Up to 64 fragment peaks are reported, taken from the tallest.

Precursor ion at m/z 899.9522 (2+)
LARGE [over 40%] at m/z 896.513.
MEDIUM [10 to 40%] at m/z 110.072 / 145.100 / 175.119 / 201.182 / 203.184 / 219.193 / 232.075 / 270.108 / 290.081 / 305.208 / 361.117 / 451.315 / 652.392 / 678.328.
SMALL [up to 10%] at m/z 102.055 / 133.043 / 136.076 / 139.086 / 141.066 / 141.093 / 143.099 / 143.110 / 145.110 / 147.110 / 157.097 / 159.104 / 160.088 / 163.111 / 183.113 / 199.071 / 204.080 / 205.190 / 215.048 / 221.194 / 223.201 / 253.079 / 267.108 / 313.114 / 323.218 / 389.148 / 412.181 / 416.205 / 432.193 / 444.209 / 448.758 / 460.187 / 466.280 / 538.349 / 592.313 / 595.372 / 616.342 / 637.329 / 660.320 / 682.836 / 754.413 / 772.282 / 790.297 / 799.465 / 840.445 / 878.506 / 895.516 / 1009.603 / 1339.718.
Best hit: AC(cam)EVGGSEIPFGGSK(itraq8) - confident
Modifications: carbamidomethylation on C2 and an iTRAQ 8-plex tag on K15 | Formula: C70[13C]7H123N20[15N]O26S | Precursor error: +1.4 ppm | Intensity explained: 49% | Bond coverage: 10 of 14 | Protein match: SMB domain-containing protein (C7M84_007114, A0A3R7STI2) | Observed mass: 1797.890 Da | Residues whose order the peaks leave open: A1-C2, G5-E8
Assignments: 896.513 y6; 361.117 b3; 232.075 b2; 451.315 y1; 652.392 y4; 290.081 C(cam)E internal; 389.148 C(cam)EV internal; 460.187 b4; 1339.718 y11; 1009.603 y7; 133.043 Imm-C(cam); 595.372 y3; 799.465 y5; 204.080 a2; 538.349 y2; 157.097 VG internal; 772.282 b8-H2O; 432.193 a4; 790.297 b8; 878.506 y6-H2O; 102.055 Imm-E

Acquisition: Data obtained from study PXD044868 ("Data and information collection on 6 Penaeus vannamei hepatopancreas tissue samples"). The biological source of the sample is Penaeus vannamei. The sample: material: hepatopancreas; treatment: white spot syndrome virus infection; time: 12 h post infection. The peptides come from proteins digested with trypsin. Mass spectrometer used: Q Exactive HF.